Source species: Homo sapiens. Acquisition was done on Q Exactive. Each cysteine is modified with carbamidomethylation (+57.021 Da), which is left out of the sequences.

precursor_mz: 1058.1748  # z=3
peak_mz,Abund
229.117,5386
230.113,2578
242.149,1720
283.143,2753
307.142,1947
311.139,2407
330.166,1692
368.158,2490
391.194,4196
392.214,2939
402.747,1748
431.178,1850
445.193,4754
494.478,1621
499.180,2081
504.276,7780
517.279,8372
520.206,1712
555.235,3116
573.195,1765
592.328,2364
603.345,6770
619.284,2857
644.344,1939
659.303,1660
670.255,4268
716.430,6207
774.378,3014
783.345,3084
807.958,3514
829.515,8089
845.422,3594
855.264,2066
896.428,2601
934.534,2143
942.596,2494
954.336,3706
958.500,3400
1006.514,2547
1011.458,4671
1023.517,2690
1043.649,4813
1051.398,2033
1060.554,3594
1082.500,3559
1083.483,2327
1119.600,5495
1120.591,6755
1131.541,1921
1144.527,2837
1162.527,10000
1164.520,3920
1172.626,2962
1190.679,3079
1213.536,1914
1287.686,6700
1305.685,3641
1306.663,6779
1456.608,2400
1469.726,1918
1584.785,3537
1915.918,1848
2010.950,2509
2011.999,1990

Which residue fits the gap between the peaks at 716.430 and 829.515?
It works out to 113.085, which fits leucine or isoleucine (L/I) (residue mass 113.084).

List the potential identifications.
{"DITDVDEM[Oxidation]KVPDCAETFM[Oxidation]TLLLVITDR": 0.99}

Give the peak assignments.
229.12  b2
330.17  b3
391.19  y3
431.18  TDVD internal
445.19  b4
504.28  y4
520.21  DEM[Oxidation]K internal
573.20  PDCAE internal
603.35  y5
716.43  y6
829.52  y7
942.60  y8
1043.65  y9
1144.53  b10-H2O
1162.53  b10
1190.68  y10

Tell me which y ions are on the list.
y3, y4, y5, y6, y7, y8, y9 and y10.

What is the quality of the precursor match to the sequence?
The mass error is 0.0 ppm, as the calculated m/z is 1058.1748.